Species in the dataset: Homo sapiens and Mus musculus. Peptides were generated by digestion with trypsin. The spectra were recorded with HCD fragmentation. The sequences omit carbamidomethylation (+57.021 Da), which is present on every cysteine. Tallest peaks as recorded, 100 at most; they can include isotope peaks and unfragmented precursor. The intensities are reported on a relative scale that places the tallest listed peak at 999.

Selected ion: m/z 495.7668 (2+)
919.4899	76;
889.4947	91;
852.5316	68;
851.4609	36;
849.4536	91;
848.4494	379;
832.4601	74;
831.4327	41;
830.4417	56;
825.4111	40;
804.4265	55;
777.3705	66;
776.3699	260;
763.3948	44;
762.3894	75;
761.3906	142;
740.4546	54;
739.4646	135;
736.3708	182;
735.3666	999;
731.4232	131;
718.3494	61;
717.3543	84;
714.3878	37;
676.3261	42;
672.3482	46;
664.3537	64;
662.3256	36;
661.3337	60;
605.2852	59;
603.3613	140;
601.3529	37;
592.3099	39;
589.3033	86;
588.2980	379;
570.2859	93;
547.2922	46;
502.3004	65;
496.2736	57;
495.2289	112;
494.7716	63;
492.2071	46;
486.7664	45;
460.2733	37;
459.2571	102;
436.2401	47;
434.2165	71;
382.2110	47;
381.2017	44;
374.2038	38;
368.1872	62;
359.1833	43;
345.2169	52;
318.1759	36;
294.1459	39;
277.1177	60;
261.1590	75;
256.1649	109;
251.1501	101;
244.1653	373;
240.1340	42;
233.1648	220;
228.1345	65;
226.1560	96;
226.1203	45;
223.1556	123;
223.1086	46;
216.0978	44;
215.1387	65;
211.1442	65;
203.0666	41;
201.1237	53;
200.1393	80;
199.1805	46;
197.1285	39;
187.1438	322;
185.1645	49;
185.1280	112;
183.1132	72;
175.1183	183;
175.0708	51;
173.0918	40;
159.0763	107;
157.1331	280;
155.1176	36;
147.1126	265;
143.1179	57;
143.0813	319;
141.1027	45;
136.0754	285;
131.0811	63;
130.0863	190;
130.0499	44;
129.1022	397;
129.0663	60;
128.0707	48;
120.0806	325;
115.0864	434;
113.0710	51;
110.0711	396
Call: AALFENTPK
Reliability: confident
Theoretical neutral mass: 989.5182 Da
Explained intensity: 53%
Backbone bonds with an ion: 8 of 8
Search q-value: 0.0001
Residues whose order the peaks leave open: none
Fragment assignments: 735.3666 is y6; 115.0864 is a2; 129.1022 is y1-H2O; 848.4494 is y7; 588.2980 is y5; 244.1653 is y2; 120.0806 is imm. F; 143.0813 is b2; 157.1331 is AL-CO internal; 147.1126 is y1; 233.1648 is LF-CO internal; 130.0863 is y1-NH3; 736.3708 is y6 M+1; 185.1280 is AL internal; 256.1649 is b3; 459.2571 is y4; 226.1560 is y2-H2O; 570.2859 is y5-H2O; 849.4536 is y7 M+1; 589.3033 is y5 M+1; 717.3543 is y6-H2O; 919.4899 is y8; 261.1590 is LF internal; 368.1872 is y6 2+; 277.1177 is FE internal; 830.4417 is y7-H2O; 345.2169 is y3; 492.2071 is FENT internal; 216.0978 is NT internal; 359.1833 is y6-H2O 2+